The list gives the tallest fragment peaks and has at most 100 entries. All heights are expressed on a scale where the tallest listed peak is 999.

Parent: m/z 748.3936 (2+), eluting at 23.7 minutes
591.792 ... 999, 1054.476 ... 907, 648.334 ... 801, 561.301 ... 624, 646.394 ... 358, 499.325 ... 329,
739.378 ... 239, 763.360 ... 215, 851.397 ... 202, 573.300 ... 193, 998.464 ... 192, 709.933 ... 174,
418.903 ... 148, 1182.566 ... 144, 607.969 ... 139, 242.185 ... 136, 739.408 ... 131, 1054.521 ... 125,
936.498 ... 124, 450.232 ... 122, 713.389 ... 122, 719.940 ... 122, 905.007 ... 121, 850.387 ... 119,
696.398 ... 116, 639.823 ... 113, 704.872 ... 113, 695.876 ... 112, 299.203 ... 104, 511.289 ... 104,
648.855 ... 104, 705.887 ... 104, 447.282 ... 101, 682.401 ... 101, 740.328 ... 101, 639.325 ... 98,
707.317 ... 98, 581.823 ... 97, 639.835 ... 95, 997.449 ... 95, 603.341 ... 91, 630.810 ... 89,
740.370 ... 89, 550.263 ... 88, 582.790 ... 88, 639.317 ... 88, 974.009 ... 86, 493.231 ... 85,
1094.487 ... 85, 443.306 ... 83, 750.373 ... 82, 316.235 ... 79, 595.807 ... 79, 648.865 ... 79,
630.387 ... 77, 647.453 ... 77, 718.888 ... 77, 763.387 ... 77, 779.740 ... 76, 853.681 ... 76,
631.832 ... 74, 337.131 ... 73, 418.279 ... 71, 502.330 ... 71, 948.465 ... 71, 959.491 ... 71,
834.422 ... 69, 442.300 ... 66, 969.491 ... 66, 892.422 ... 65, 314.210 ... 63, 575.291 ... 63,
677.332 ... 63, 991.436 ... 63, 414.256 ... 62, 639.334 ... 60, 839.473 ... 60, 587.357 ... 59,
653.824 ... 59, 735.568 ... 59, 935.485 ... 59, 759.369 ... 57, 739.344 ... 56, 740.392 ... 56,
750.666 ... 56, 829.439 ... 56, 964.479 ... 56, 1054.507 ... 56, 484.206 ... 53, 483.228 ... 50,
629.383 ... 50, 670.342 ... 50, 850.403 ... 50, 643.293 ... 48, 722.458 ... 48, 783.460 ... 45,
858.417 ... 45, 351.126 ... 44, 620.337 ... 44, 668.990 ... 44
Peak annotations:
y5: 561.301
y7: 763.360
y8: 850.387
y9: 997.449
y10: 1054.476
y11: 1182.566
y11++: 591.792
y12++: 648.334
y13++: 704.872
b3: 314.210
b4: 442.300
b5: 499.325
b6: 646.394
b9: 935.485
b11++: 581.823
b12++: 639.325
b13++: 695.876
y11-H2O++: 582.790
y12-NH3++: 639.823
b11-NH3++: 573.300
b12-NH3++: 630.810
prec-H2O++: 739.378
internal LK: 242.185
First choice: SILKGFSSDARDLS (very strong, 99%)
PTMs: none
Elemental formula: C64H106N18O23
Theoretical neutral mass: 1494.7678 Da
Precursor mass error: +3.2 ppm
Source protein: Parvalbumin alpha (Pvalb, P32848)
Taxon: Mus musculus
Neutral mass: 1494.773 Da
Residues whose order the peaks leave open: S8-D9, A10-R11

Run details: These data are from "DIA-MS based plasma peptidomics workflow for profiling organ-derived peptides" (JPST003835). The origin of the sample is Mus musculus. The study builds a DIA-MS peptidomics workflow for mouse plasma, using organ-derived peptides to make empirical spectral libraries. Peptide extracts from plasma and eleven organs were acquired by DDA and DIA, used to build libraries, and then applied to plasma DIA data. Endogenous peptide extraction from mouse plasma (6 µL equivalent) and organs (400 µg equivalent); timsTOF HT LC-MS with DDA and DIA acquisition; some liver DDA runs compare precursor charge ranges 1-5 and 2-5. Sample conditions: material: muscle; extract: endogenous peptide extract. The spectra come from peptides that were not subjected to protease digestion. MS used: timsTOF HT.